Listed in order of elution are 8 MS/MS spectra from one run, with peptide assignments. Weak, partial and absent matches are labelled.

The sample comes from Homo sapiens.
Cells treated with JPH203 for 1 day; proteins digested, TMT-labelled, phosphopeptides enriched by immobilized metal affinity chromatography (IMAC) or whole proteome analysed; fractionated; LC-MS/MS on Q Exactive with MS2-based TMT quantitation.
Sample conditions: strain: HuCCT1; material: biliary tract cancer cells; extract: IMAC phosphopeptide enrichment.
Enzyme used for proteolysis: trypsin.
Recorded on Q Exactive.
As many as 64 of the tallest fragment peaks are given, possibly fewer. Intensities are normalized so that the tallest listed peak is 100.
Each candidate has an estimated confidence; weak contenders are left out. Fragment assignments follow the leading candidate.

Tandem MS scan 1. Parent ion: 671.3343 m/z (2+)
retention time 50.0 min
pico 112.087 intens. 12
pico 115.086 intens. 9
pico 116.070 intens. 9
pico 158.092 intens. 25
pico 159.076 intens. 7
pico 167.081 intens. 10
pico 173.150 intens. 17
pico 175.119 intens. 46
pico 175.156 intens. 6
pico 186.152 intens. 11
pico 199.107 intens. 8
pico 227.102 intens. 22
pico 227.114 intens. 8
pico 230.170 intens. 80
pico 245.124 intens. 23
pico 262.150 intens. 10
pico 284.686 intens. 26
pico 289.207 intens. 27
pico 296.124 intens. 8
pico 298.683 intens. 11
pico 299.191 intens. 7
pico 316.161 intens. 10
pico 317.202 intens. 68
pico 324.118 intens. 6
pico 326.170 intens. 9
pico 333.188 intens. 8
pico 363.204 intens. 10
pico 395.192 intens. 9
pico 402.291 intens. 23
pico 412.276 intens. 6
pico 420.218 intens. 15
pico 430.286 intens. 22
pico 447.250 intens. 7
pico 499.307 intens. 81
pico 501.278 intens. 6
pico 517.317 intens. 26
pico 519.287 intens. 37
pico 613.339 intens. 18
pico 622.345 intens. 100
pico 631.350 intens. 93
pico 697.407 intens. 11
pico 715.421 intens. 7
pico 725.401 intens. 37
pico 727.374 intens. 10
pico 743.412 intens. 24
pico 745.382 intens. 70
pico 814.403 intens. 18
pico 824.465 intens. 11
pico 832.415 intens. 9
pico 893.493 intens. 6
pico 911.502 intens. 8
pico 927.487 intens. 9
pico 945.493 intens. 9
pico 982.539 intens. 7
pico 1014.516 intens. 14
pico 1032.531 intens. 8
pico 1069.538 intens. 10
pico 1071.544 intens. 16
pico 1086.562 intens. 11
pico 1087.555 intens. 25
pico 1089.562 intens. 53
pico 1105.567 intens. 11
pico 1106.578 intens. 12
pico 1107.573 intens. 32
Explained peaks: 175.12 is y1, 262.15 is y2, 333.19 is y3, 420.22 is y4, 519.29 is y5, 745.38 is y7, 317.20 is b1, 430.29 is b2, 158.09 is y1-17, 245.12 is y2-17, 316.16 is y3-17, 501.28 is y5-18, 727.37 is y7-18, 814.40 is y8-98, 927.49 is y9-98, 412.28 is b2-18, 499.31 is b3-98, 725.40 is b5-98, 824.47 is b6-98, 911.50 is b7-98, 982.54 is b8-98, 289.21 is a1, 402.29 is a2, 622.35 is prec-98^2, 159.08 is internal SA, 199.11 is internal PE-28, 227.10 is internal PE, 326.17 is internal PEV, 112.09 is immonium R-17, 230.17 is cleaved tag
Best match: (+229.16)-SIS(+79.97)PEVSASR [secure]

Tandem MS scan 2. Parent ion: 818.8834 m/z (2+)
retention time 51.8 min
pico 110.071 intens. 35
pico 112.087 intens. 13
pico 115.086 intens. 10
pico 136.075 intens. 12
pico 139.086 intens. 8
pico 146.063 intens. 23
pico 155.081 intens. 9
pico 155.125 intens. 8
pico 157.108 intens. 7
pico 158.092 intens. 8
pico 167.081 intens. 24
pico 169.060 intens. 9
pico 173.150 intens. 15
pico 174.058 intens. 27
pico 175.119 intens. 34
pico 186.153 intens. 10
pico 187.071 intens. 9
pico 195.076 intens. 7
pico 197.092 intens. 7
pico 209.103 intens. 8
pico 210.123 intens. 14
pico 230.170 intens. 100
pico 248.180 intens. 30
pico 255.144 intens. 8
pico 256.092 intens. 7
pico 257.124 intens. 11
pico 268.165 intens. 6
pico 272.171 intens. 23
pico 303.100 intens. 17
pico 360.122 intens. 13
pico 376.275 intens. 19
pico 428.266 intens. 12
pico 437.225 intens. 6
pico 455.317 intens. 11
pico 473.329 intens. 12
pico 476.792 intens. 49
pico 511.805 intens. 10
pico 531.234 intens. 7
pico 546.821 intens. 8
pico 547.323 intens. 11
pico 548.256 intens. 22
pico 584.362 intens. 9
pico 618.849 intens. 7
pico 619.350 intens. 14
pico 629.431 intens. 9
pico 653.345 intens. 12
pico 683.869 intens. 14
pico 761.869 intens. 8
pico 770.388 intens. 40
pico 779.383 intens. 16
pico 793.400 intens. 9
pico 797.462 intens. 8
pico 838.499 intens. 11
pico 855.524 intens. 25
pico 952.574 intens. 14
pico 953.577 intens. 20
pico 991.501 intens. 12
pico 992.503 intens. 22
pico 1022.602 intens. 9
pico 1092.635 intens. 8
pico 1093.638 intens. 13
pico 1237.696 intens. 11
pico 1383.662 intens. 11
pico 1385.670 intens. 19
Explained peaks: 175.12 is y1, 272.17 is y2, 629.43 is y3, 855.52 is y5, 952.57 is y6, 476.79 is y6^2, 174.06 is b1, 303.10 is b2, 360.12 is b3, 157.11 is y1-18, 158.09 is y1-17, 255.14 is y2-17, 838.50 is y5-17, 1092.64 is y8-98, 546.82 is y8-98^2, 618.85 is y10-98^2, 146.06 is a1, 584.36 is internal PEK(+229.16), 112.09 is immonium R-17, 230.17 is cleaved tag
Best match: (+42.01)-MEGSAS(+79.97)PPEK(+229.16)PR [secure]

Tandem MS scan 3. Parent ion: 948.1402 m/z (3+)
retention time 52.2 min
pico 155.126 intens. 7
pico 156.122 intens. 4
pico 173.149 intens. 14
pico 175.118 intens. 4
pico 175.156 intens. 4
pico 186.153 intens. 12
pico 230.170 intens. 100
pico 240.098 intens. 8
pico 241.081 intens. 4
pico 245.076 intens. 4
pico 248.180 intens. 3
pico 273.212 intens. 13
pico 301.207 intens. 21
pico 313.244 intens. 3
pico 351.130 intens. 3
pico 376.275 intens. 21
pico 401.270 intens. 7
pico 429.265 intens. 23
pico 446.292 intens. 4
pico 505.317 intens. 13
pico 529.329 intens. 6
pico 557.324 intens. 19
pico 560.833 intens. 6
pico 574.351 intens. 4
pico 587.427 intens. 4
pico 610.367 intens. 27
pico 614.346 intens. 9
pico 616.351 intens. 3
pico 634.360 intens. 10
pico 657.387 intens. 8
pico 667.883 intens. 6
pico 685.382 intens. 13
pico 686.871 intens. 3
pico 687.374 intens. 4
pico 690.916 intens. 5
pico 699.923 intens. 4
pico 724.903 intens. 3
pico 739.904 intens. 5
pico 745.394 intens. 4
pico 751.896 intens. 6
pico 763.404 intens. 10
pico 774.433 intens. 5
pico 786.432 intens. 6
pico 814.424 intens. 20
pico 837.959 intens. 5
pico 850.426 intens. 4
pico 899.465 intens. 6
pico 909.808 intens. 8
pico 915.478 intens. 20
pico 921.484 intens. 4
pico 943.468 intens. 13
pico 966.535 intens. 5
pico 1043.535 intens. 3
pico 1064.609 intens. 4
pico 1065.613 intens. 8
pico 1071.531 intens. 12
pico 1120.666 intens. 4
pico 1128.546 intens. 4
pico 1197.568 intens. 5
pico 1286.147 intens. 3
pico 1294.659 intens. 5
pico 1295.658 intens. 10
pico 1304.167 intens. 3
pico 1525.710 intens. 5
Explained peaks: 376.28 is y1, 505.32 is y2, 634.36 is y3, 763.40 is y4, 1120.67 is y5, 560.83 is y5^2, 610.37 is y6^2, 667.88 is y7^2, 724.90 is y8^2, 774.43 is y9^2, 301.21 is b1, 429.27 is b2, 557.32 is b3, 685.38 is b4, 814.42 is b5, 943.47 is b6, 1071.53 is b7, 1128.55 is b8, 616.35 is y3-18, 745.39 is y4-18, 1197.57 is b9-98, 1525.71 is b12-98, 273.21 is a1, 401.27 is a2, 529.33 is a3, 657.39 is a4, 786.43 is a5, 1043.54 is a7, 915.48 is prec-98^3, 230.17 is cleaved tag
Best match: (+229.16)-AQQQEEQGS(+79.97)VNDVK(+229.16)EEEK(+229.16) [secure]

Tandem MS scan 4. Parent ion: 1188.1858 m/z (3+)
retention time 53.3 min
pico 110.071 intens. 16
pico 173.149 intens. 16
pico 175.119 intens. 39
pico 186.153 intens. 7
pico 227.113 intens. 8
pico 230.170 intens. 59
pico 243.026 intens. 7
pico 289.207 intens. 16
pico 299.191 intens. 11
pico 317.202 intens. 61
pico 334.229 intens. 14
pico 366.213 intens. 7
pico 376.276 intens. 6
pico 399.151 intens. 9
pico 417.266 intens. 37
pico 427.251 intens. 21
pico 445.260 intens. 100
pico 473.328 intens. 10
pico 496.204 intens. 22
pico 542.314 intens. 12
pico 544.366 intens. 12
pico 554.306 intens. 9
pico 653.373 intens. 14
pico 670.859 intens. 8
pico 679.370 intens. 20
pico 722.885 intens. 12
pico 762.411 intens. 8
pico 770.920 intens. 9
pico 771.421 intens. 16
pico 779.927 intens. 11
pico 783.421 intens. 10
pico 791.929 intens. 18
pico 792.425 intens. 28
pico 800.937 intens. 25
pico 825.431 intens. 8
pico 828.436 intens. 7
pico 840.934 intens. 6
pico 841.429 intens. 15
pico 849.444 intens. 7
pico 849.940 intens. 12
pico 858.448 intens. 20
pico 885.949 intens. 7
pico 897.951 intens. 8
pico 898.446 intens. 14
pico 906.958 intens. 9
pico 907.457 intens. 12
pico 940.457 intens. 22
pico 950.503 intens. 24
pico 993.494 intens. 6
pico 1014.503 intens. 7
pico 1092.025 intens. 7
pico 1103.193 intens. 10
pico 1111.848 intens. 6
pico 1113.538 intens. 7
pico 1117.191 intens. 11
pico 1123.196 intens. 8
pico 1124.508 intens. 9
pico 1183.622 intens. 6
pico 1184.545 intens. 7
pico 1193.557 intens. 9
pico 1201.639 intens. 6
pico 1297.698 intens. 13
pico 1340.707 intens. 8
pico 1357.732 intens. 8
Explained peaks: 175.12 is y1, 554.31 is y4, 653.37 is y5, 950.50 is y8, 1357.73 is y12, 679.37 is y12^2, 317.20 is b1, 445.26 is b2, 542.31 is b3, 825.43 is b6, 940.46 is b7, 1340.71 is y12-17, 670.86 is y12-17^2, 791.93 is y14-98^2, 849.44 is y15-98^2, 906.96 is y16-98^2, 427.25 is b2-18, 1124.51 is b9-98, 289.21 is a1, 417.27 is a2, 399.15 is internal PGED, 496.20 is internal PPGED, 110.07 is immonium H, 230.17 is cleaved tag, 792.43 is y14-98^2 iso1, 849.94 is y15-98^2 iso1, 907.46 is y16-98^2 iso1
Best match: (+229.16)-SQPPGEDS(+79.97)DTDVDDDS(+79.97)RPPGRPAEVHLER [favoured]; (+229.16)-SQPPGEDSDT(+79.97)DVDDDS(+79.97)RPPGRPAEVHLER [outside chance]

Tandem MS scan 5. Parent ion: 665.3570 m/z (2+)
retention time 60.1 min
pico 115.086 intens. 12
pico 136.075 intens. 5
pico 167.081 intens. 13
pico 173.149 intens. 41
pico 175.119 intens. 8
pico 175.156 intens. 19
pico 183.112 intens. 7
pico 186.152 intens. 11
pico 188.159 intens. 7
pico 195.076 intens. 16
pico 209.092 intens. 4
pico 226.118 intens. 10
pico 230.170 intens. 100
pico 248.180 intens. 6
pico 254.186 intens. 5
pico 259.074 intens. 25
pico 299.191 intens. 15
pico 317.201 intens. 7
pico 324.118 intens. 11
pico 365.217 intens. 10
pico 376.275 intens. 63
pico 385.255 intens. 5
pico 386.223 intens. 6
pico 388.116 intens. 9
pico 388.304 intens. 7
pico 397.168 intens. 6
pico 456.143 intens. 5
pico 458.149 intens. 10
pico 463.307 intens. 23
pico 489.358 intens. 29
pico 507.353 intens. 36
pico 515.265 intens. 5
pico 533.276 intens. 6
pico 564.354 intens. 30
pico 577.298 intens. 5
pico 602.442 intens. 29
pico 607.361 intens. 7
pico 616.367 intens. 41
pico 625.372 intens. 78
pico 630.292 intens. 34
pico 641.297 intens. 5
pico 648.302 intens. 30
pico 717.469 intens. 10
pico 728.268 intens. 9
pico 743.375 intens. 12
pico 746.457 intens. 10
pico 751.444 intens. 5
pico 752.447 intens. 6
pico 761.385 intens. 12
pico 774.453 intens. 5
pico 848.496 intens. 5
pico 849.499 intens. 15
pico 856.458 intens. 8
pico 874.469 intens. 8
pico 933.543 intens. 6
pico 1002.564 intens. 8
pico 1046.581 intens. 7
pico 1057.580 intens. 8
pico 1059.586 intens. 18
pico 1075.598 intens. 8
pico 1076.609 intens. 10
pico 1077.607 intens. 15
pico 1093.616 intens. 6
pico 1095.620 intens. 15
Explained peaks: 376.28 is y1, 489.36 is y2, 602.44 is y3, 717.47 is y4, 933.54 is y6, 397.17 is b1, 728.27 is b4, 386.22 is b2-98, 515.27 is b3-98, 630.29 is b4-98, 743.38 is b5-98, 856.46 is b6-98, 616.37 is prec-98^2, 230.17 is cleaved tag
Best match: (+229.16)-S(+79.97)SEDIIK(+229.16) [favoured]; (+229.16)-S(+79.97)SEDILK(+229.16) [outside chance]

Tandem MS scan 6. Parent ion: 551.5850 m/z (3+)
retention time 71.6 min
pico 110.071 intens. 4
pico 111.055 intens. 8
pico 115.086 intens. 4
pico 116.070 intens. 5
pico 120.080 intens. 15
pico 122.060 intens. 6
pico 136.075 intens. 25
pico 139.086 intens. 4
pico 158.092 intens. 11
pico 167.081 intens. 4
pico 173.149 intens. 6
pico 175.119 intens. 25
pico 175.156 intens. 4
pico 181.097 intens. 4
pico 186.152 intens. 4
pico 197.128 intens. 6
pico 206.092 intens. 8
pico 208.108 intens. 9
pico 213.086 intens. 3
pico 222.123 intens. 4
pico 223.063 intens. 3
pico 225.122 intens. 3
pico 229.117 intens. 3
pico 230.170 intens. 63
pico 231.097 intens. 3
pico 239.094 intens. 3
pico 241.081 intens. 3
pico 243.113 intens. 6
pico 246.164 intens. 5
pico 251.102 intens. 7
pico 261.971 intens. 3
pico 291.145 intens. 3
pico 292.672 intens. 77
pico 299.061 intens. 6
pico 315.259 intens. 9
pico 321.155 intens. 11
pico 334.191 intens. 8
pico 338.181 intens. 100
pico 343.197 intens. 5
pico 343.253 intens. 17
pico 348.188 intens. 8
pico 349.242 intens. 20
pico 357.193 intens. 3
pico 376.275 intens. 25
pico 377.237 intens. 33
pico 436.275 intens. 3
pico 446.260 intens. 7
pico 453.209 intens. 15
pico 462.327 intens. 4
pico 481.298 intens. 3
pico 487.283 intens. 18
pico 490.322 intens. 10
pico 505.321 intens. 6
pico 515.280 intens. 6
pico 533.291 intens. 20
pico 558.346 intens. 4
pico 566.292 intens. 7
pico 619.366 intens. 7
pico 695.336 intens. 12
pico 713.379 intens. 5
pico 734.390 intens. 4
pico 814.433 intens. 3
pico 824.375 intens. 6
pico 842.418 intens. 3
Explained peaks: 175.12 is y1, 338.18 is y2, 453.21 is y3, 566.29 is y4, 695.34 is y5, 824.38 is y6, 377.24 is b1, 158.09 is y1-17, 321.16 is y2-17, 446.26 is b2-18, 533.29 is b3-98, 349.24 is a1, 436.28 is a2, 213.09 is internal TE-18, 229.12 is internal LD, 231.10 is internal TE, 120.08 is immonium F, 136.08 is immonium Y, 230.17 is cleaved tag
Best match: (+229.16)-FSS(+79.97)PTEELDYR [uncertain]; (+229.16)-FS(+79.97)SPTEELDYR [outside chance]; (+229.16)-FSSPT(+79.97)EELDYR [outside chance]

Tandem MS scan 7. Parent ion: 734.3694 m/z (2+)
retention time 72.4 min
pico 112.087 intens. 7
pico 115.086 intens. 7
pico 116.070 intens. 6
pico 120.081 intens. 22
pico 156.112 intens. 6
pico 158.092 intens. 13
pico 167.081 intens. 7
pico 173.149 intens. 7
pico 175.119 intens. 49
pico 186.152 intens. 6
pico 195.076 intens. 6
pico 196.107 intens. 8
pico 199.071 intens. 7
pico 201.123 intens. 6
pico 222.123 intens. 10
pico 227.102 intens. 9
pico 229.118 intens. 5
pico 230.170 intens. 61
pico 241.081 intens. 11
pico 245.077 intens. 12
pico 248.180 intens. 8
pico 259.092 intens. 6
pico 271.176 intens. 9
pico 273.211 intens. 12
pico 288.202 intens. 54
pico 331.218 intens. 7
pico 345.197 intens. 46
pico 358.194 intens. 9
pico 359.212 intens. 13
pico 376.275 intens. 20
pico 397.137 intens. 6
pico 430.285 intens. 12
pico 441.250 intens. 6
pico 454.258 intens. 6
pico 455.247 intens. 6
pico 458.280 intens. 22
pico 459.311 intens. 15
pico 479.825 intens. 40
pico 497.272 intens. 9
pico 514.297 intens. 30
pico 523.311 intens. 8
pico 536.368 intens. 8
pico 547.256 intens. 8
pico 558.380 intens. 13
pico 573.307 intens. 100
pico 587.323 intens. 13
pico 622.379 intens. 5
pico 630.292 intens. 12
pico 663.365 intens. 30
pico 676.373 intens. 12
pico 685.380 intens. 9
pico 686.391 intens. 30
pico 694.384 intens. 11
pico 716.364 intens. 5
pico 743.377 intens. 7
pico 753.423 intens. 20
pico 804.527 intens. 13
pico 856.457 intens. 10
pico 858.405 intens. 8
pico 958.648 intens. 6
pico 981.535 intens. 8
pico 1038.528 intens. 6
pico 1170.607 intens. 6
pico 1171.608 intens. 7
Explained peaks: 175.12 is y1, 288.20 is y2, 514.30 is y4, 345.20 is b1, 458.28 is b2, 573.31 is b3, 686.39 is b4, 158.09 is y1-17, 271.18 is y2-17, 497.27 is y4-17, 856.46 is b6-98, 430.29 is a2, 685.38 is prec-98^2, 201.12 is internal LD-28, 227.10 is internal PE, 229.12 is internal LD, 112.09 is immonium R-17, 230.17 is cleaved tag
Best match: (+229.16)-DLDITS(+79.97)PELR [probable]; (+229.16)-DLDIT(+79.97)SPELR [outside chance]

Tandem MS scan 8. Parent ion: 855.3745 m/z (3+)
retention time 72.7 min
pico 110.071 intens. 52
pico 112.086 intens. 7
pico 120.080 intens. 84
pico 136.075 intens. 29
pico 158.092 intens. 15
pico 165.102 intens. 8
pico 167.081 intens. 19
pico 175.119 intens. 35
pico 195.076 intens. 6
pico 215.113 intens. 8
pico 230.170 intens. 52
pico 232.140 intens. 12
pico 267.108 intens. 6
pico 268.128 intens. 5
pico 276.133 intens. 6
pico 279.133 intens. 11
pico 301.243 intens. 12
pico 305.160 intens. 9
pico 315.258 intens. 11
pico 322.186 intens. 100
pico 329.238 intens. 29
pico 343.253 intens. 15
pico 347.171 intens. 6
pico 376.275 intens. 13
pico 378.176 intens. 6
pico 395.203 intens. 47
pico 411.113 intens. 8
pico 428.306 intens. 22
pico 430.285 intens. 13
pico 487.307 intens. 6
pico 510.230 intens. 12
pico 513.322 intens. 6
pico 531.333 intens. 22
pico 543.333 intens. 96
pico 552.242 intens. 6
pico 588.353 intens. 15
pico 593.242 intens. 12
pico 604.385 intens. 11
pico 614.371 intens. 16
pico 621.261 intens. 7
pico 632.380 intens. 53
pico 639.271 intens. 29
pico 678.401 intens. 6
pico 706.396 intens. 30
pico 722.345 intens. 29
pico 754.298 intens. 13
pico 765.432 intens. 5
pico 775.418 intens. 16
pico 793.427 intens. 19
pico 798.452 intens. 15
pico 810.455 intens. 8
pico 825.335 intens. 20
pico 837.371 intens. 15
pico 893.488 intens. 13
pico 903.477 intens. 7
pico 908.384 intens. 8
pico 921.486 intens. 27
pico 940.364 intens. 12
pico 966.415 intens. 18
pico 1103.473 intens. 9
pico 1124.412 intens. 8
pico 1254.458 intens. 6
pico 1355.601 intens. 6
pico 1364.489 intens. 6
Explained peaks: 175.12 is y1, 322.19 is y2, 722.35 is y6, 837.37 is y7, 966.42 is y8, 1103.47 is y9, 552.24 is y9^2, 343.25 is b1, 430.29 is b2, 531.33 is b3, 632.38 is b4, 158.09 is y1-17, 305.16 is y2-17, 513.32 is b3-18, 614.37 is b4-18, 798.45 is b6-98, 315.26 is a1, 604.39 is a4, 267.11 is internal HE, 110.07 is immonium H, 112.09 is immonium R-17, 120.08 is immonium F, 230.17 is cleaved tag
Best match: (+229.16)-LSTTPS(+79.97)PTSS(+79.97)LHEDGVEDFR [uncertain]; (+229.16)-LSTTPS(+79.97)PTS(+79.97)SLHEDGVEDFR [outside chance]; (+229.16)-LSTTPS(+79.97)PT(+79.97)SSLHEDGVEDFR [outside chance]